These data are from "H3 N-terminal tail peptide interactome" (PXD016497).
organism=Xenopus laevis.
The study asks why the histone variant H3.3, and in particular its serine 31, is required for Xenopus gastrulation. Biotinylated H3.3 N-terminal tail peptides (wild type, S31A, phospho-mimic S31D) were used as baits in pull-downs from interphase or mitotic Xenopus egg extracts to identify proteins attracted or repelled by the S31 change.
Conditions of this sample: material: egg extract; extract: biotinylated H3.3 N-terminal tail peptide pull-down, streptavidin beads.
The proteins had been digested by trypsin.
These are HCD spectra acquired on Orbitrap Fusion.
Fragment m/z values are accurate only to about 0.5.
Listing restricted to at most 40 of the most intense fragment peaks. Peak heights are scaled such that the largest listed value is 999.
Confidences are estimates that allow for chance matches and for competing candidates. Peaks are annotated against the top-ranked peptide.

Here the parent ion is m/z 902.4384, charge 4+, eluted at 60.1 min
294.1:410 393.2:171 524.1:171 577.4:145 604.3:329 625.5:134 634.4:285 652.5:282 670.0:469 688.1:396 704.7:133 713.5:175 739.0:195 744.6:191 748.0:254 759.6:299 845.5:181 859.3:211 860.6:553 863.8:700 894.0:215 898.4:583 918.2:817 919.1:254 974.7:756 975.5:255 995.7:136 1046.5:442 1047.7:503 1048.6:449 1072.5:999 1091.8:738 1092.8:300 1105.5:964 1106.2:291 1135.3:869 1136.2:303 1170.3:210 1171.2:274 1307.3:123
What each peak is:
604.3: y6
759.6: y14++
860.6: y16++
918.2: y17++
974.7: y18++
1091.8: y20++
1135.3: y21++
1072.5: y30+++
1105.5: y31+++
294.1: b3
393.2: b4
577.4: b11++
634.4: b12++
670.0: b13++
713.5: b14++
995.7: y28+++ or b9
1170.3: y22++ or y33+++
Peptide: VGHVTERTDASNASSFLDSDELERTGIDLGTTGR [very likely, 90%]
PTMs: none | Precursor error: +1.4 ppm | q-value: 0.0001 | Order not shown by the fragments: V1-H3, T5-S11, S15-F16, S19-D20, E21-D28, L29-R34